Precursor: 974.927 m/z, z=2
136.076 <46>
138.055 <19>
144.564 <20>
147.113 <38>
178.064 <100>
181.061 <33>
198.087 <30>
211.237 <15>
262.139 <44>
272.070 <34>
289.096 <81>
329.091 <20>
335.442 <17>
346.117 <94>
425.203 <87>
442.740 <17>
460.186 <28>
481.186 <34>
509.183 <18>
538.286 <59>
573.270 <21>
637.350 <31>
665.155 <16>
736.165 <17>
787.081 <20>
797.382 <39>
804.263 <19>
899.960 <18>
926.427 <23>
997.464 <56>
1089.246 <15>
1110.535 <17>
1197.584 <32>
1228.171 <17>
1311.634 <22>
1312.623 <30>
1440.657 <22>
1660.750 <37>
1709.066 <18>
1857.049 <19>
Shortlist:
1) C[+57.0215]QGYENSLAEC[+57.0215]VIYDK, 99%
PTMs: carbamidomethylation on C1 and carbamidomethylation on C11
Chemical formula: C82H125N21O30S2
Explained intensity: 64%
Cleavages seen: 13 of 15
Source protein: trypsin (cfi, A0A8C4H1E1)
Position in protein: 227-242
Observed mass: 1947.839 Da
Order taken from the database: C1-Q2, S7-L8
Interpreted peaks: 136.076 immonium Y, 147.113 y(1), 262.139 y(2), 272.070 b(2)-NH3, 289.096 b(2), 329.091 b(3)-NH3, 346.117 b(3), 425.203 y(3), 460.186 internal AEC[+57.0215]V, 481.186 a(4), 509.183 b(4), 538.286 y(4), 637.350 y(5), 797.382 y(6), 926.427 y(7), 997.464 y(8), 1197.584 y(10), 1311.634 y(11), 1440.657 y(12), 1660.750 y(14)

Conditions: Sample species: Dicentrarchus labrax. Peptides were generated by digestion with trypsin. Instrument | Q Exactive.